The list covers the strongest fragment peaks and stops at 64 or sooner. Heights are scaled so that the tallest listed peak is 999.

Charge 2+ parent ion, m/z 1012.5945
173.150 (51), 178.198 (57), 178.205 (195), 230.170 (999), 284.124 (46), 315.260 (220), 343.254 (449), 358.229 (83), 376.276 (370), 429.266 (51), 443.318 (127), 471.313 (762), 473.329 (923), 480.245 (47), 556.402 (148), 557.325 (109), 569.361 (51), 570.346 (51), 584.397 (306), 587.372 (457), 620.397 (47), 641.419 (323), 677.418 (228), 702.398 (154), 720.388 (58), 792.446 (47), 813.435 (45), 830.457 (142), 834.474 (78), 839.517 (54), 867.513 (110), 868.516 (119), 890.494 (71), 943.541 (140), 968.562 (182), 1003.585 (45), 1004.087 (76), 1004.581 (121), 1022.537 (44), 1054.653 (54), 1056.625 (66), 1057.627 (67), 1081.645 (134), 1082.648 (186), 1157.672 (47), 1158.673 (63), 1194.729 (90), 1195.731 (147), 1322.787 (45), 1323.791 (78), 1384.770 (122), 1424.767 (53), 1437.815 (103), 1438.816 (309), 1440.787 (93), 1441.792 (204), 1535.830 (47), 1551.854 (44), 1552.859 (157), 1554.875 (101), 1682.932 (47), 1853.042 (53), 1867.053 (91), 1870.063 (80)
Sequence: [TMT6plex]-LQLGPETLLQDNPK[TMT6plex]
Posterior probability: 99%
Mods: a TMT 6/10/11-plex tag on the N-terminus and a TMT 6/10/11-plex tag on K14
Theoretical neutral mass: 2023.1719 Da
Error: +1.2 ppm
Explained intensity: 71%
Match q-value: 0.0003
Stretches of unproven order: P5-E6
What each peak is: 230.17 whole tag, 473.33 y2, 471.31 b2, 587.37 y3, 343.25 b1, 376.28 y1, 641.42 b4, 584.40 b3, 315.26 a1, 968.56 b7, 702.40 y4, 556.40 a3, 830.46 y5, 943.54 y6, 1081.65 b8, 443.32 a2, 1004.58 p-NH3++ isotope, 868.52 b6 isotope, 867.51 b6, 1437.82 b11, 1440.79 y11, 1194.73 b9, 1004.09 p-NH3++, 1057.63 y7 isotope, 1056.63 y7, 1158.67 y8 isotope, 839.52 a6, 569.36 y3-H2O, 570.35 y3-NH3, 1157.67 y8, 284.12 GPE internal, 813.44 y5-NH3, 1322.79 b10, 1003.59 p-H2O++, 1551.85 b12

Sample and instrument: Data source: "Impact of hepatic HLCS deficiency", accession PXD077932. The sample under study is from Mus musculus. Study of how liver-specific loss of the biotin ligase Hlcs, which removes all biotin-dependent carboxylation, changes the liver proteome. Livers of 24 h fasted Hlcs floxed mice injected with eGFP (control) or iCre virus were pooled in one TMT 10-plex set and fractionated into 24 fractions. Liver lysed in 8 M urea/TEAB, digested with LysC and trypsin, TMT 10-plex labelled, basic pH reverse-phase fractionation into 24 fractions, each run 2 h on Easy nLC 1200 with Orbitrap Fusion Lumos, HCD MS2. Experimental condition: run type: fraction series; material: liver; genotype: Hlcs floxed; time: 24 h fasted; tmt mix: eGFP-injected control and iCre-injected Hlcs liver knockout; fraction: 8. Proteolysis: trypsin. Spectra were recorded on Orbitrap Fusion Lumos using HCD fragmentation.